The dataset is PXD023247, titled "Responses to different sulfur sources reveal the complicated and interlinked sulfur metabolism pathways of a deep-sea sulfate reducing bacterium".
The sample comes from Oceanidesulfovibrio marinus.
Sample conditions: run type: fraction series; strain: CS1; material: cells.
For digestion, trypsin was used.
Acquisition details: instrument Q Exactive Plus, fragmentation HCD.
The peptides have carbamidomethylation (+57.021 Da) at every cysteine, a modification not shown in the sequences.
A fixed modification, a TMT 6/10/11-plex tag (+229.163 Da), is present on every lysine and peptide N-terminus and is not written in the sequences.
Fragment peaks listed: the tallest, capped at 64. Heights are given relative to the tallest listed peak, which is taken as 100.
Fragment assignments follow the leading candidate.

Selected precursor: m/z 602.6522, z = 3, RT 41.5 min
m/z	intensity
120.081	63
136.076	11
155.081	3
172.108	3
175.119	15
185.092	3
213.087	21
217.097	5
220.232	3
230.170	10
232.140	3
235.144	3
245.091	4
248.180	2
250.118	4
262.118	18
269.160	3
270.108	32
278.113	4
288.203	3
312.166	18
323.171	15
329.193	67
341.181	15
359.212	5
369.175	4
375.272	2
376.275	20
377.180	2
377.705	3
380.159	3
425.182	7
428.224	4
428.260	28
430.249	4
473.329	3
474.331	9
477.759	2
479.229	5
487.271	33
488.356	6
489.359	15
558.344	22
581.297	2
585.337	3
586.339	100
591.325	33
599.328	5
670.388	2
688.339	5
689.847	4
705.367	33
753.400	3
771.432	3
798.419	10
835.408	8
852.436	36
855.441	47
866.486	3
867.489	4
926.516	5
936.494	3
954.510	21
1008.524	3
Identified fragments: 175.119 (y1 +R) | 232.140 (y2 +G) | 329.193 (y3 +P) | 428.260 (y4 +V) | 591.325 (y5 +Y) | 705.367 (y6 +N) | 852.436 (y7 +F) | 1008.524 (y9 +GV) | 359.212 (b1 +E) | 430.249 (b2 +A) | 487.271 (b3 +G) | 586.339 (b4 +V) | 798.419 (b6 +PD) | 855.441 (b7 +G) | 954.510 (b8 +V) | 312.166 (y3-17) | 688.339 (y6-17) | 835.408 (y7-17) | 936.494 (b8-18) | 558.344 (a4) | 926.516 (a8) | 155.081 (int PG) | 185.092 (int PD-28) | 213.087 (int PD) | 250.118 (int NY-28) | 262.118 (int FN) | 270.108 (int PDG) | 278.113 (int NY) | 369.175 (int GVPD) | 377.180 (int NYV) | 425.182 (int FNY) | 120.081 (immonium F) | 136.076 (immonium Y) | 230.170 (intact tag)
Suggested sequence: EAGVPDGVFNYVPGR
Match confidence: 99%
Mods: only the fixed ones
Cleavages seen: 13 of 14
Stretches of unproven order: P5-D6